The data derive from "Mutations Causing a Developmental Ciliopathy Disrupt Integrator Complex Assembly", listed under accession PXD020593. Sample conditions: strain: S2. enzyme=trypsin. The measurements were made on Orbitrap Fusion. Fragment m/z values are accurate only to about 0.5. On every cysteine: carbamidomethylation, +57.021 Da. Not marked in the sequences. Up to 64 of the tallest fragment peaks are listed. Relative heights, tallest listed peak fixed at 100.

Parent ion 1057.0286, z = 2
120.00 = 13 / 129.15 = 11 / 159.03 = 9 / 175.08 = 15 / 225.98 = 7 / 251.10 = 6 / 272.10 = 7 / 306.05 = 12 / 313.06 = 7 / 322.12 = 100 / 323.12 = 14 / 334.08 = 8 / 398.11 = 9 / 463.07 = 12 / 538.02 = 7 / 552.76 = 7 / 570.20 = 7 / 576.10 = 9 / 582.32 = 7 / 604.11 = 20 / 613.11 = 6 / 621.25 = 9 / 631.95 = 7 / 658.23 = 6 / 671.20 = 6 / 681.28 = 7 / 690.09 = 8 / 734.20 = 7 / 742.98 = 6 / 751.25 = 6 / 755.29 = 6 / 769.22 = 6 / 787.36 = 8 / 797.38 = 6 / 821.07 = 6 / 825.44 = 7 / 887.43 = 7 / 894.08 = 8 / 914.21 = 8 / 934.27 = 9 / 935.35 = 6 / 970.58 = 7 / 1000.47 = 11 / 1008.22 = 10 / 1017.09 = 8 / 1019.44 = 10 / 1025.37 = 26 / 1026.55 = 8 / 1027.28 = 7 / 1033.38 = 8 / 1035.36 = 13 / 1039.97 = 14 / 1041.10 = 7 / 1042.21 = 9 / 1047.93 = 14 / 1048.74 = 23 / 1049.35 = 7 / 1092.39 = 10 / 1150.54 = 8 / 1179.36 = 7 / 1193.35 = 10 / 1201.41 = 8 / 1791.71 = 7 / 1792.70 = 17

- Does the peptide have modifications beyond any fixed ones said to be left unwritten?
  Negative.

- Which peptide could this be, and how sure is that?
  1. WFGGRPVYSELSPVTDFR: 99%

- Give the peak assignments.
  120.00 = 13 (Imm-F) / 129.15 = 11 (n/a) / 159.03 = 9 (n/a) / 175.08 = 15 (y1) / 225.98 = 7 (n/a) / 251.10 = 6 (n/a) / 272.10 = 7 (n/a) / 306.05 = 12 (a2) / 313.06 = 7 (n/a) / 322.12 = 100 (y2) / 323.12 = 14 (n/a) / 334.08 = 8 (b2) / 398.11 = 9 (n/a) / 463.07 = 12 (n/a) / 538.02 = 7 (y4) / 552.76 = 7 (n/a) / 570.20 = 7 (n/a) / 576.10 = 9 (a5 or y10++) / 582.32 = 7 (n/a) / 604.11 = 20 (b5) / 613.11 = 6 (n/a) / 621.25 = 9 (n/a) / 631.95 = 7 (n/a) / 658.23 = 6 (n/a) / 671.20 = 6 (n/a) / 681.28 = 7 (n/a) / 690.09 = 8 (n/a) / 734.20 = 7 (y6) / 742.98 = 6 (n/a) / 751.25 = 6 (n/a) / 755.29 = 6 (y13++) / 769.22 = 6 (n/a) / 787.36 = 8 (n/a) / 797.38 = 6 (n/a) / 821.07 = 6 (y7) / 825.44 = 7 (n/a) / 887.43 = 7 (n/a) / 894.08 = 8 (n/a) / 914.21 = 8 (n/a) / 934.27 = 9 (y8) / 935.35 = 6 (n/a) / 970.58 = 7 (n/a) / 1000.47 = 11 (n/a) / 1008.22 = 10 (n/a) / 1017.09 = 8 (n/a) / 1019.44 = 10 (n/a) / 1025.37 = 26 (n/a) / 1026.55 = 8 (n/a) / 1027.28 = 7 (n/a) / 1033.38 = 8 (b9-NH3) / 1035.36 = 13 (n/a) / 1039.97 = 14 (n/a) / 1041.10 = 7 (n/a) / 1042.21 = 9 (n/a) / 1047.93 = 14 (precursor-H2O++) / 1048.74 = 23 (precursor-NH3++) / 1049.35 = 7 (n/a) / 1092.39 = 10 (n/a) / 1150.54 = 8 (y10) / 1179.36 = 7 (b10) / 1193.35 = 10 (n/a) / 1201.41 = 8 (n/a) / 1791.71 = 7 (b16) / 1792.70 = 17 (n/a)

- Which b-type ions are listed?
  b2, b5, b10 and b16.